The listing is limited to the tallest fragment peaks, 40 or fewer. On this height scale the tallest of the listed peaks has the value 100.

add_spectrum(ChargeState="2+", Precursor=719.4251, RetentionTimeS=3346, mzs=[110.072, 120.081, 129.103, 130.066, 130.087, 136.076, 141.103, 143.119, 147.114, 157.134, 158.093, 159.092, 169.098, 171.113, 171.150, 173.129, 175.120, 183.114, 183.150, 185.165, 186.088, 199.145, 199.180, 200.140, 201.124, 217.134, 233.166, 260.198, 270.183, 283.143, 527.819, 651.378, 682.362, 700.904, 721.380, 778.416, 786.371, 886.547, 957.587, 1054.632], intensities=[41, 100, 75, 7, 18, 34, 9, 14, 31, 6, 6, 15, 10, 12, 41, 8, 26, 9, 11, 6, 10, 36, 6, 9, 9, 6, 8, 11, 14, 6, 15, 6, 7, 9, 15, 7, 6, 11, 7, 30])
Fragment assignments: 147.114 = y1 +K; 260.198 = y2 +L; 886.547 = y8; 1054.632 = y10 +PA; 527.819 = y10++; 199.145 = b2 +VV; 270.183 = b3 +A; 129.103 = y1-H2O; 130.087 = y1-NH3; 171.150 = a2; 283.143 = int(ANP)
Ranked matches:
  VVANPANTNALILK - 99%
Theoretical neutral mass: 1436.8351 Da | Cleavages seen: 6 of 13 | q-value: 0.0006 | Neutral mass: 1436.836 Da

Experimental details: The sample was digested using trypsin. How were the ions fragmented? By HCD.